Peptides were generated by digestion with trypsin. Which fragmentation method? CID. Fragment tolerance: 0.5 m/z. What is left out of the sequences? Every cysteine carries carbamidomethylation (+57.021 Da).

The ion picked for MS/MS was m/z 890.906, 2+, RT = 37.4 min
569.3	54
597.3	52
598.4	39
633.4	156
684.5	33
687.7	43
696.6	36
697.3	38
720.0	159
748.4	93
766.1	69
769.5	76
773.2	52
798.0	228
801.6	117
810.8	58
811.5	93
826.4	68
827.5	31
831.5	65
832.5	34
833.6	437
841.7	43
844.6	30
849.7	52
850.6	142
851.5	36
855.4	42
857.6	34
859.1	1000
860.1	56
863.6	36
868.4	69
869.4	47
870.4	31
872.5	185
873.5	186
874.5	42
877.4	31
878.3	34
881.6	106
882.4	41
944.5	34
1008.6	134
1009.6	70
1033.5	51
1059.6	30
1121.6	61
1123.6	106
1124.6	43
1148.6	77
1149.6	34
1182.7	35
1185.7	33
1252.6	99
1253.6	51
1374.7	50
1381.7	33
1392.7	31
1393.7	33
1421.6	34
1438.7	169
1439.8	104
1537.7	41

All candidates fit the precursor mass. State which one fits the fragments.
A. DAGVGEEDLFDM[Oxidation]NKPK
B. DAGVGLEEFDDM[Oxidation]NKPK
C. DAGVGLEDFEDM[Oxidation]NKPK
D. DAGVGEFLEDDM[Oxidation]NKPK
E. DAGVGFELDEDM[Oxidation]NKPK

A

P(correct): 0.99
Peak annotations: y5 at 633.4, y6 at 748.4, y8 at 1008.6, y9 at 1123.6, y10 at 1252.6, y11 at 1381.7, y12 at 1438.7, y12²⁺ at 720.0, y14²⁺ at 798.0, y15²⁺ at 833.6, b8 at 773.2, b10 at 1033.5, b11 at 1148.6, y7-H2O at 877.4, y12-NH3 at 1421.6, b9-H2O at 868.4, b9-H2O+i at 869.4, y8+i at 1009.6, y9+i at 1124.6, b11+i at 1149.6, y10+i at 1253.6, y12+i at 1439.8